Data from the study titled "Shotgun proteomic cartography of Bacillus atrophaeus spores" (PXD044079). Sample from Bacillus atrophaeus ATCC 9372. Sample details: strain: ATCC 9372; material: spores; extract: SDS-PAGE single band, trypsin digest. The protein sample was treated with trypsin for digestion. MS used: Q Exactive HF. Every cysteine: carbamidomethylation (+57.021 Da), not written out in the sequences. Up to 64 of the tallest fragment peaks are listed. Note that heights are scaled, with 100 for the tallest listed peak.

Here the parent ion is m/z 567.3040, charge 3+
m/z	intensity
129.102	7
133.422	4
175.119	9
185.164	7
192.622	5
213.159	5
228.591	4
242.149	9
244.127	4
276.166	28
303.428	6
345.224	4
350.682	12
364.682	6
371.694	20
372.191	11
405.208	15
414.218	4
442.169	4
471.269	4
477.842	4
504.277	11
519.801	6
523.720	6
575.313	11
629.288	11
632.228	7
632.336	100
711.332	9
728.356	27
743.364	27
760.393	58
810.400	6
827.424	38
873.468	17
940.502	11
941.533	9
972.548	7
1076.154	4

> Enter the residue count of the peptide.
A total of 15 residues.

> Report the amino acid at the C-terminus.
R (arginine).

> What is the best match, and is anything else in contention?
DKQQEVVIQGAVETR (secure)

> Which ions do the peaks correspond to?
| m/z | ion |
|---|---|
| 175.119 | y1 |
| 185.164 | internal VI-CO |
| 213.159 | internal VI |
| 242.149 | internal IQ |
| 244.127 | b2 |
| 276.166 | y2 |
| 364.682 | b6^2+ |
| 371.694 | y7-H2O^2+ |
| 372.191 | b3 |
| 405.208 | y3 |
| 414.218 | b7^2+ |
| 504.277 | y4 |
| 575.313 | y5 |
| 629.288 | b5 |
| 632.336 | y6 |
| 711.332 | b6-NH3 |
| 728.356 | b6 |
| 743.364 | y7-NH3 |
| 760.393 | y7 |
| 810.400 | b7-NH3 |
| 827.424 | b7 |
| 873.468 | y8 |
| 940.502 | b8 |
| 972.548 | y9 |

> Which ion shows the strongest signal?
The ion y6 accounts for m/z 632.336: the last 6 residues (GAVETR), charge 1+.

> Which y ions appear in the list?
y1, y2, y3, y4, y5, y6, y7, y8 and y9.